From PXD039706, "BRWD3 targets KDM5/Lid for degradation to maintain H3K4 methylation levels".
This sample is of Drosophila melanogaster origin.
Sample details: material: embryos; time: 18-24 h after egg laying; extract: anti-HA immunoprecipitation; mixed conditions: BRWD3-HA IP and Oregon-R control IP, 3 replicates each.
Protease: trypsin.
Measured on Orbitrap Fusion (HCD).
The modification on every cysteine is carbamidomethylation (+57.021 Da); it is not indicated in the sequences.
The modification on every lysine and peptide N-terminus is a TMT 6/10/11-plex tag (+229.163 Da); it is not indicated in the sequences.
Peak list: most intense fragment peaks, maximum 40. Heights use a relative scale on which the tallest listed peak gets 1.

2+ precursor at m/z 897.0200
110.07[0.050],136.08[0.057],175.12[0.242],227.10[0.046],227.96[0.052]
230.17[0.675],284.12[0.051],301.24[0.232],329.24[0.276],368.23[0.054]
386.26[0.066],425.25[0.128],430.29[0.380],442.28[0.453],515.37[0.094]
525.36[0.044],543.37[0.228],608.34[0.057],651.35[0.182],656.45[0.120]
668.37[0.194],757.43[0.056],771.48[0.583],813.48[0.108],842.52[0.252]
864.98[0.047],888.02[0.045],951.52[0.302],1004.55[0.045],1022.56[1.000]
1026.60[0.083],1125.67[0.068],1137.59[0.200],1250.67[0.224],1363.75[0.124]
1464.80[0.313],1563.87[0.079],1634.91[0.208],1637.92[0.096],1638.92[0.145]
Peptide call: VTILDAPSVPEGPLR
Est. probability: 99%
Also possible: none
Modifications: only the fixed ones
Formula: C78[13C]4H138N19[15N]O24
Calculated monoisotopic mass: 1792.0297 Da
Error: -2.4 ppm
Explained intensity: 87%
Bond coverage: 10 of 14
Source protein: Bent, isoform F (bt, D1YSG0)
Residues: 5364-5378
Protein's organism: Drosophila melanogaster
Precursor neutral mass: 1792.025 Da
Identified fragments:
- y1, 175.12
- internal PE, 227.10
- whole tag, 230.17
- internal DAP, 284.12
- a1, 301.24
- b1, 329.24
- y3-NH3, 368.23
- y4-NH3, 425.25
- b2, 430.29
- y4, 442.28
- a3, 515.37
- b3-H2O, 525.36
- b3, 543.37
- y6-NH3, 651.35
- b4, 656.45
- y6, 668.37
- b5, 771.48
- b6, 842.52
- precursor-H2O 2+, 888.02
- y9, 951.52
- y10-H2O, 1004.55
- y10, 1022.56
- b8, 1026.60
- b9, 1125.67
- y11, 1137.59
- y12, 1250.67
- y13, 1363.75
- y14, 1464.80